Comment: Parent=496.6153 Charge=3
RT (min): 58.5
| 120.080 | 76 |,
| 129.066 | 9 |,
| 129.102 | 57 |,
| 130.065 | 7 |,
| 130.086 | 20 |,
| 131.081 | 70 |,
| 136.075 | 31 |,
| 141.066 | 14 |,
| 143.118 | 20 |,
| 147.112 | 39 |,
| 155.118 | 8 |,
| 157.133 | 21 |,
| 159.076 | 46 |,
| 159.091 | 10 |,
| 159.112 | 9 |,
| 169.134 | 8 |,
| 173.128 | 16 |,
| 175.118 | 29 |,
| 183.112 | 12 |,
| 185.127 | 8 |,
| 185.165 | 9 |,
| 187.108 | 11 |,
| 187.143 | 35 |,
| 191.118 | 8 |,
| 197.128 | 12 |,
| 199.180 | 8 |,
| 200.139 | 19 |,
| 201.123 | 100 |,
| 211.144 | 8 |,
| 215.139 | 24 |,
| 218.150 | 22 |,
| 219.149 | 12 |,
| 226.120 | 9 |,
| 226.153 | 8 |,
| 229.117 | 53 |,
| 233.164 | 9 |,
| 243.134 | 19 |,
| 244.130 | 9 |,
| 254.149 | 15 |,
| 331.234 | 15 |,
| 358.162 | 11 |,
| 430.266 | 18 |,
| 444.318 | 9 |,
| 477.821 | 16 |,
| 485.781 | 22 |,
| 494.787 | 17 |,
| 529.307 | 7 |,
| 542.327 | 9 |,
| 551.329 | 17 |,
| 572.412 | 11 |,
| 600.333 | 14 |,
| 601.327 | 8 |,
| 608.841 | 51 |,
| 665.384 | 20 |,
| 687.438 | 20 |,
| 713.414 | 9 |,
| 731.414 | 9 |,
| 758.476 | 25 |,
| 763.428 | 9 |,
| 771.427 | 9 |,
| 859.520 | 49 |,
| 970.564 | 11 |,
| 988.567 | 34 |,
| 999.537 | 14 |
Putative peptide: GTLDLETADKLLAK [high, 99%]
Chemical formula: C65H114N16O23
Calculated monoisotopic mass: 1486.8243 Da
Precursor mass error: -0.1 ppm
Explained intensity: 70%
Cleavages seen: 12 of 13
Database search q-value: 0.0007
Measured neutral mass: 1486.824 Da
Annotation:
| 120.080 | 76 | <unassigned>,
| 129.066 | 9 | <unassigned>,
| 129.102 | 57 | <y1-H2O>,
| 130.065 | 7 | <unassigned>,
| 130.086 | 20 | <y1-NH3>,
| 131.081 | 70 | <a2>,
| 136.075 | 31 | <unassigned>,
| 141.066 | 14 | <b2-H2O>,
| 143.118 | 20 | <unassigned>,
| 147.112 | 39 | <y1>,
| 155.118 | 8 | <unassigned>,
| 157.133 | 21 | <int. LA-CO>,
| 159.076 | 46 | <b2>,
| 159.091 | 10 | <unassigned>,
| 159.112 | 9 | <unassigned>,
| 169.134 | 8 | <unassigned>,
| 173.128 | 16 | <unassigned>,
| 175.118 | 29 | <unassigned>,
| 183.112 | 12 | <unassigned>,
| 185.127 | 8 | <int. LA>,
| 185.165 | 9 | <unassigned>,
| 187.108 | 11 | <unassigned>,
| 187.143 | 35 | <int. TL-CO>,
| 191.118 | 8 | <unassigned>,
| 197.128 | 12 | <int. TL-H2O>,
| 199.180 | 8 | <unassigned>,
| 200.139 | 19 | <y2-H2O>,
| 201.123 | 100 | <y2-NH3>,
| 211.144 | 8 | <unassigned>,
| 215.139 | 24 | <int. TL>,
| 218.150 | 22 | <y2>,
| 219.149 | 12 | <unassigned>,
| 226.120 | 9 | <unassigned>,
| 226.153 | 8 | <unassigned>,
| 229.117 | 53 | <int. LD>,
| 233.164 | 9 | <unassigned>,
| 243.134 | 19 | <int. LE>,
| 244.130 | 9 | <int. DK>,
| 254.149 | 15 | <b3-H2O>,
| 331.234 | 15 | <y3>,
| 358.162 | 11 | <int. DLE>,
| 430.266 | 18 | <y8(2+)>,
| 444.318 | 9 | <y4>,
| 477.821 | 16 | <unassigned>,
| 485.781 | 22 | <y9-H2O(2+)>,
| 494.787 | 17 | <y9(2+)>,
| 529.307 | 7 | <unassigned>,
| 542.327 | 9 | <y10-H2O(2+)>,
| 551.329 | 17 | <y10(2+)>,
| 572.412 | 11 | <y5>,
| 600.333 | 14 | <y11-NH3(2+)>,
| 601.327 | 8 | <unassigned>,
| 608.841 | 51 | <y11(2+)>,
| 665.384 | 20 | <y12(2+)>,
| 687.438 | 20 | <y6>,
| 713.414 | 9 | <unassigned>,
| 731.414 | 9 | <unassigned>,
| 758.476 | 25 | <y7>,
| 763.428 | 9 | <unassigned>,
| 771.427 | 9 | <unassigned>,
| 859.520 | 49 | <y8>,
| 970.564 | 11 | <y9-H2O>,
| 988.567 | 34 | <y9>,
| 999.537 | 14 | <unassigned>

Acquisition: Recorded for this sample: material: tomb wall material. Proteins were subjected to digestion with trypsin. Mass spectrometer used: Orbitrap Exploris 480.